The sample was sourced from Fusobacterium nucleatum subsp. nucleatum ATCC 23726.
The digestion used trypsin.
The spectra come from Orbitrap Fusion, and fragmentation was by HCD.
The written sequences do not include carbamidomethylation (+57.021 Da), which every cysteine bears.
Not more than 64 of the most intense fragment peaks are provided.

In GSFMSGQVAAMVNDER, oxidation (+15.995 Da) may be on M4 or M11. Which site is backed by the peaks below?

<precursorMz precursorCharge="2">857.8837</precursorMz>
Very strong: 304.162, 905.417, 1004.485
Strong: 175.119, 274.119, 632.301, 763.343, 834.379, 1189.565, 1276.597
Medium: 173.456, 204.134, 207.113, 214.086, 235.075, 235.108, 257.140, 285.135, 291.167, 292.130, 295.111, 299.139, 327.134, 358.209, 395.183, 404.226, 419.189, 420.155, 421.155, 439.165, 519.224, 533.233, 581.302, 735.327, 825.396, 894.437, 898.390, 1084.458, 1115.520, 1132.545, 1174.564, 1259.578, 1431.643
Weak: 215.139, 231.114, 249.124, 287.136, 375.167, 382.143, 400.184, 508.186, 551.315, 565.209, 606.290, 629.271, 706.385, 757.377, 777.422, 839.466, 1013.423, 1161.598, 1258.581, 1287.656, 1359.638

A fit to y7 at 834.379, y8 at 905.417 and y9 at 1004.485 is obtained with M4 and not with M11. The site is M4, and the peptide is written GSFM[Oxidation]SGQVAAMVNDER.

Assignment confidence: almost certain, 99%
Fragment annotation: 175.12 = y1 +R | 304.16 = y2 +E | 419.19 = y3 +D | 533.23 = y4 +N | 632.30 = y5 +V | 763.34 = y6 +M | 834.38 = y7 +A | 905.42 = y8 +A | 1004.49 = y9 +V | 1132.55 = y10 +Q | 1189.57 = y11 +G | 1276.60 = y12 +S | 292.13 = b3 +GSF | 439.17 = b4 +M[Oxidation] | 287.14 = y2-NH3 | 1115.52 = y10-NH3 | 1258.58 = y12-H2O | 1259.58 = y12-NH3 | 1359.64 = y13-CH4SO | 274.12 = b3-H2O | 375.17 = b4-CH4SO | 421.16 = b4-H2O | 508.19 = b5-H2O | 519.22 = b6-CH4SO | 565.21 = b6-H2O | 207.11 = internal-SF-CO | 235.08 = internal-M[Oxidation]S | 235.11 = internal-SF | 295.11 = internal-FM[Oxidation] | 382.14 = internal-SFM[Oxidation] | 420.16 = internal-M[Oxidation]SGQ